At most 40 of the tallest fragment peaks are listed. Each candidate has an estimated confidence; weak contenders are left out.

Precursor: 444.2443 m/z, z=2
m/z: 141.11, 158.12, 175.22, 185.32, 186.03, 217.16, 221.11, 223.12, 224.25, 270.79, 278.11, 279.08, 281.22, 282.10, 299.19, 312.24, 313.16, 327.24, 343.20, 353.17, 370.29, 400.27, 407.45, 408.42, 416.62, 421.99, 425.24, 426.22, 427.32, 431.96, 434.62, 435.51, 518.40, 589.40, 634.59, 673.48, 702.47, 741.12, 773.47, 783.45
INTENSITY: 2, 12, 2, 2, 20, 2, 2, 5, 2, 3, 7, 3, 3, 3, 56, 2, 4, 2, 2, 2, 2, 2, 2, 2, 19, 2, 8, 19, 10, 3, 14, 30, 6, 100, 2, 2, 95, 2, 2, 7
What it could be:
- NAIAELEK [99%]
Mods: none | Elemental formula: C38H66N10O14 | Theoretical neutral mass: 886.4760 Da | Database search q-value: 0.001 | Measured neutral mass: 886.474 Da
Interpreted peaks: 158.12 = a(2); 186.03 = b(2); 281.22 = b(3)-18; 282.10 = b(3)-17; 299.19 = b(3); 370.29 = b(4); 435.51 = parent-18^2; 518.40 = y(4); 589.40 = y(5); 702.47 = y(6); 773.47 = y(7)

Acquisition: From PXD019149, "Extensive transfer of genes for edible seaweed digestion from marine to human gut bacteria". Sample source (organism): Bacteroides thetaiotaomicron. Bacteroides thetaiotaomicron strain 3731 was grown on seaweed-derived carrageenan or galactose as the sole carbon source, in triplicate. Soluble, secreted and membrane proteomes were enriched and analysed by LC-MS/MS to find proteins used in seaweed polysaccharide degradation. Sample details: strain: 3731. Digest: trypsin. MS/MS acquired on LTQ Orbitrap Classic. Expect fragment mass errors of up to 0.5 m/z.